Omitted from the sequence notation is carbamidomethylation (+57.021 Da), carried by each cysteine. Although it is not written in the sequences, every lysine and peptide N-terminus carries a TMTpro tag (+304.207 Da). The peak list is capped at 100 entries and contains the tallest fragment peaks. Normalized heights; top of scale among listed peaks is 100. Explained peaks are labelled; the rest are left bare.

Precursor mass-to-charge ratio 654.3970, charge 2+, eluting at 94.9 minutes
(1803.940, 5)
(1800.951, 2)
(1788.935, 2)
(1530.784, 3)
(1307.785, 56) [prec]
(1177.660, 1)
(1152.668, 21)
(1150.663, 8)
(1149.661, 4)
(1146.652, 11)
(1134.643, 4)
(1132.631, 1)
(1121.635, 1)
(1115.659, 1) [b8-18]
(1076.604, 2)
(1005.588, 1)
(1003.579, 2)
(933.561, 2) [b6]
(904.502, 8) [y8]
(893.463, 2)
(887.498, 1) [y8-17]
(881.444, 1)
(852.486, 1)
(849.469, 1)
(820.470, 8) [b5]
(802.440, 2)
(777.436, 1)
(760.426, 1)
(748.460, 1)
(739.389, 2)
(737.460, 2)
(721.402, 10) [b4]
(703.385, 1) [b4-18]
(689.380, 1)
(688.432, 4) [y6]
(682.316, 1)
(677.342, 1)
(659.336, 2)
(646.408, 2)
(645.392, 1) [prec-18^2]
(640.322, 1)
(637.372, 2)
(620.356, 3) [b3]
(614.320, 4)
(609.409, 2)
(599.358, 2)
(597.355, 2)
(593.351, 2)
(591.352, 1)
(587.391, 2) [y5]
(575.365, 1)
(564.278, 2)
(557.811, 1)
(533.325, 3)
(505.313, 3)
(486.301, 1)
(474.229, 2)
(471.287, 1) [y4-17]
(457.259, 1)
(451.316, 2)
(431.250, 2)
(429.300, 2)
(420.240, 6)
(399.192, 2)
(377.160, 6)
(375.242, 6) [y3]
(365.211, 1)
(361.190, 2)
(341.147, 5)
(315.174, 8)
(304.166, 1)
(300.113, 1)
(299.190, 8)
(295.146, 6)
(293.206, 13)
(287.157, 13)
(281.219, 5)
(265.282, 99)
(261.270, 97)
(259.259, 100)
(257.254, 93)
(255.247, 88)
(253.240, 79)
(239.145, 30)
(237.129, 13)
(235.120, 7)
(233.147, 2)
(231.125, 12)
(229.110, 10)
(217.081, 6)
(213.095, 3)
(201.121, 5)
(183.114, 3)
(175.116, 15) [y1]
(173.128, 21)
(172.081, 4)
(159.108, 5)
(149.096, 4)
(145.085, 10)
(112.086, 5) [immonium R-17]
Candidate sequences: {"VSETVISIR": 0.90}
Modified residues: only the fixed ones; Precursor error: +1.0 ppm; Explained intensity: 12%; Cleavages seen: 6 of 8

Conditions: Origin (species): Cricetulus griseus. Sample conditions: run type: fraction series; strain: CHO-K1 GS; material: cells; extract: tryptic peptides, high pH reversed-phase fraction; fraction: fraction 3. The peptides result from digestion with trypsin. Recorded on timsTOF Pro.